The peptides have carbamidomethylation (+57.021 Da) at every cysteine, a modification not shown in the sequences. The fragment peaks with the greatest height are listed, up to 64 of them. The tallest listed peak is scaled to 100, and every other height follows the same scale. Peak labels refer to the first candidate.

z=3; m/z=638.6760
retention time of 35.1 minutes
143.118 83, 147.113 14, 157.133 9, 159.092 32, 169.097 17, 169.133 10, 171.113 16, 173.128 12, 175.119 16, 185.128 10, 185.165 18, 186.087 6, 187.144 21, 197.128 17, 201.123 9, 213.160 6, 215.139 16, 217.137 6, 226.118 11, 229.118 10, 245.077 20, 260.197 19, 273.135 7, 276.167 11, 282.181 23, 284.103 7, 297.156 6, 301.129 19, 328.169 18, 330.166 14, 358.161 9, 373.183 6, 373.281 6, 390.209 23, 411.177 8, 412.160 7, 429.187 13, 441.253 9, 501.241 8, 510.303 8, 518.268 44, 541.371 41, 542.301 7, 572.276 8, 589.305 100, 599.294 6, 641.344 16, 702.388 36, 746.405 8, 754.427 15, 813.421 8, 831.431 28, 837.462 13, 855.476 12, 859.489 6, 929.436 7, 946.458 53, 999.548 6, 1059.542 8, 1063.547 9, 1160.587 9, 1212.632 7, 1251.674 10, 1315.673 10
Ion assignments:
y1 +R 175.119
y2 +T 276.167
y3 +N 390.209
y4 +Q 518.268
y5 +A 589.305
y6 +L 702.388
y7 +E 831.431
y8 +D 946.458
y9 +I 1059.542
y10 +T 1160.587
b2 +AN 186.087
b5 +KPV 510.303
b6 +M 641.344
b7 +I 754.427
b8 +T 855.476
b10(2+) +ID 542.301
b11 +E 1212.632
y3-NH3 373.183
y4-NH3 501.241
y5-NH3 572.276
y7-H2O 813.421
y8-NH3 929.436
b3-NH3 297.156
b8-H2O 837.462
int. LA-CO 157.133
int. PV-CO 169.133
int. LA 185.128
int. IT-CO 187.144
int. PV 197.128
int. ID-CO 201.123
int. IT 215.139
int. ID 229.118
int. DE 245.077
int. PVM 328.169
int. TID 330.166
int. IDE 358.161
int. PVMI 441.253
Peptide: ANKPVMITIDELAQNTR (99%)
Mods: none | Elemental formula: C81H140N24O27S | Calculated monoisotopic mass: 1913.0040 Da | Mass error: +1.1 ppm | Matched intensity: 60% | Cleavages seen: 13 of 16 | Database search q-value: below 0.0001 | Residues the ladder does not order: A1-N2, K3-V5
Looks chimeric with: GIQYHPETM(+15.99)NWPAILK, charge 3, m/z 638.66; its peaks: y1 147.113, b2 171.113, y2 260.197, y3 373.281, y5 541.371, b5 599.294, y11 1315.673

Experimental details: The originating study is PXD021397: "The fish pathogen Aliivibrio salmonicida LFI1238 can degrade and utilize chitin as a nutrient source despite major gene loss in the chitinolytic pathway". Organism: Aliivibrio salmonicida LFI1238. Enzyme: trypsin. The instrument in this experiment was Q Exactive; ions were fragmented by HCD.